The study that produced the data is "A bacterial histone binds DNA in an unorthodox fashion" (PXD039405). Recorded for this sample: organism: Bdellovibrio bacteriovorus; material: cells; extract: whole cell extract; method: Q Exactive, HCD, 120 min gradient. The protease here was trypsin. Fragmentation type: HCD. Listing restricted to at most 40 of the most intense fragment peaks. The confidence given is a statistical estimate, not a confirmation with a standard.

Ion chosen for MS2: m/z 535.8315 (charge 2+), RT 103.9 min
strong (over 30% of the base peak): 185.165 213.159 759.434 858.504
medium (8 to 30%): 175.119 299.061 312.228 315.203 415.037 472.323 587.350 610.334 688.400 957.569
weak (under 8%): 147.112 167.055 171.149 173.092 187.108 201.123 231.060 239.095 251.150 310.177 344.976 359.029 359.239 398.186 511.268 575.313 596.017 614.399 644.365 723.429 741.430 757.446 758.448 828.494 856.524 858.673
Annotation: [(173.092, "internal AT"), (175.119, "y1"), (185.165, "a2"), (213.159, "b2"), (312.228, "b3"), (359.239, "y3"), (472.323, "y4"), (587.350, "y5"), (688.400, "y6"), (741.430, "y7-H2O"), (759.434, "y7"), (858.504, "y8"), (957.569, "y9")]
Plausible peptides: {"IVVATDLLAR": 0.99}
Formula: C48H87N13O14
Precursor mass error: -1.0 ppm
Share of listed intensity explained: 73%
Source protein: ATP-dependent RNA helicase (B9G79_16745, A0A1Z3NCA9)
Location: 323-332
Species: Bdellovibrio bacteriovorus
Observed mass: 1069.648 Da
Order not shown by the fragments: L8-A9